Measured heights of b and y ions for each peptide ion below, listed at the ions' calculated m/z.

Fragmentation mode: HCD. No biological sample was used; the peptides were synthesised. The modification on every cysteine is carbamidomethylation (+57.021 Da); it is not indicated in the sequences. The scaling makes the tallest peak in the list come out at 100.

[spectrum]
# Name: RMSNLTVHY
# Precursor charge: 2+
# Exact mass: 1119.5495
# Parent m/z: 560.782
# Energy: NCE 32
182.081 11 y1 | 319.140 65 y2 | 352.181 5 b6++ | 418.208 4 y3 | 470.245 19 b8++ | 489.224 8 b4 | 519.256 2 y4 | 602.308 11 b5 | 703.356 33 b6 | 802.424 100 b7
939.483 3 b8

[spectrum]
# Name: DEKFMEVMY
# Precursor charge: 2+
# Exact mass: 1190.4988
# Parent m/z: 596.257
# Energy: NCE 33
182.081 100 y1 | 245.077 6 b2 | 313.122 37 y2 | 373.172 9 b3 | 390.665 5 b6++ | 520.240 18 b4 | 651.281 17 b5 | 780.323 45 b6 | 879.392 47 b7 | 947.437 2 y7
1010.432 4 b8

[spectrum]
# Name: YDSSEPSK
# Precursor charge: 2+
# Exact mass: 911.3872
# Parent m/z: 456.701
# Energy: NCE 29
147.113 7 y1 | 234.145 5 y2 | 279.098 38 b2 | 331.198 66 y3 | 366.130 1 b3 | 460.240 5 y4 | 547.272 13 y5 | 634.304 100 y6 | 749.331 80 y7

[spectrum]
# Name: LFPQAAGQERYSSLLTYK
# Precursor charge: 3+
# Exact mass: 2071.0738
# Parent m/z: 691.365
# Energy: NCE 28
147.113 6 y1 | 261.160 13 b2 | 310.176 6 y2 | 411.224 4 y3 | 685.367 4 b7 | 722.875 6 y12++ | 758.394 13 y13++ | 793.912 46 y14++ | 857.942 20 y15++ | 906.468 100 y16++

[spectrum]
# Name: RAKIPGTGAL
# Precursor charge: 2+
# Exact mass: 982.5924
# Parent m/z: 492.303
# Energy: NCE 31
132.102 36 y1 | 203.139 18 y2 | 260.160 5 y3 | 283.692 3 b5++ | 312.203 6 b6++ | 356.240 14 b3 | 361.208 16 y4 | 362.727 23 b7++ | 391.238 27 b8++ | 426.756 100 b9++
469.325 86 b4 | 515.282 78 y6 | 566.377 4 b5 | 623.399 12 b6 | 628.366 3 y7 | 724.446 15 b7 | 756.461 5 y8 | 781.468 23 b8 | 852.505 20 b9

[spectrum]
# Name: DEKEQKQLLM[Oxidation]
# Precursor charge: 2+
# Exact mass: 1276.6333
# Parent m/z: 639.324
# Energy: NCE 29
166.053 100 y1 | 245.077 9 b2 | 279.137 33 y2 | 373.172 6 b3 | 392.221 6 y3 | 500.259 8 b8++ | 502.214 9 b4 | 517.289 28 y8++ | 520.280 7 y4 | 556.801 17 b9++
581.810 25 y9++ | 648.375 11 y5 | 776.433 8 y6 | 886.427 7 b7 | 905.476 17 y7 | 999.511 15 b8 | 1033.571 4 y8 | 1112.595 13 b9